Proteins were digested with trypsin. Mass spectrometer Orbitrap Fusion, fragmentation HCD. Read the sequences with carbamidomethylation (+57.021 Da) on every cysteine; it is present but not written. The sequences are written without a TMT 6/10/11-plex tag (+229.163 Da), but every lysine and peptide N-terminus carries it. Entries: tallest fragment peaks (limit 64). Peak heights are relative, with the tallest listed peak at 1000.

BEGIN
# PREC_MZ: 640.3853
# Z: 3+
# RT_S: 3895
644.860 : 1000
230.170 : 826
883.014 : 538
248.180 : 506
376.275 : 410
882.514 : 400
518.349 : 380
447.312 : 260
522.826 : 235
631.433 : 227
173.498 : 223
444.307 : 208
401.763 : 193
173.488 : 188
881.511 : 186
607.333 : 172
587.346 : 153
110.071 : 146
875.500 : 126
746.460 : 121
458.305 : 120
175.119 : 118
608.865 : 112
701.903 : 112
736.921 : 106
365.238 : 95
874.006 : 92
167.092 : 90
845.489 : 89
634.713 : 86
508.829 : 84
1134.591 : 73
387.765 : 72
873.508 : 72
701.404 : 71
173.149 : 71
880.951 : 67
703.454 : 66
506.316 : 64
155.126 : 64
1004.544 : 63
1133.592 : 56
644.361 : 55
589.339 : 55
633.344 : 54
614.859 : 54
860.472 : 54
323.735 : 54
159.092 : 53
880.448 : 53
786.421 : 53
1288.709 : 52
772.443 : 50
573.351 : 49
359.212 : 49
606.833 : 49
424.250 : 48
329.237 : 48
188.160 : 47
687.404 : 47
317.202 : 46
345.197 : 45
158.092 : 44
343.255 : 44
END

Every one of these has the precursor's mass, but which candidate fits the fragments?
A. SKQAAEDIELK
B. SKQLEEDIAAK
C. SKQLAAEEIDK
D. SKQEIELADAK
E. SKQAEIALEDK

Answer: B
Ion types: b and y; matched: 4 for A, 17 for B, 6 for C, 10 for D and 4 for E.

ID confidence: almost certain
Annotated peaks: y1+ (376.275), y2+ (447.312), y3+ (518.349), y4+ (631.433), y5+ (746.460), y6+ (875.500), y7+ (1004.544), b1+ (317.202), b3++ (401.763), b4++ (458.305), b5++ (522.826), b6++ (587.346), b7+ (1288.709), b7++ (644.860), b8++ (701.404), b9++ (736.921), b10++ (772.443), precursor-NH3+++ (634.713), cleaved tag (230.170), b8++ iso1 (701.903)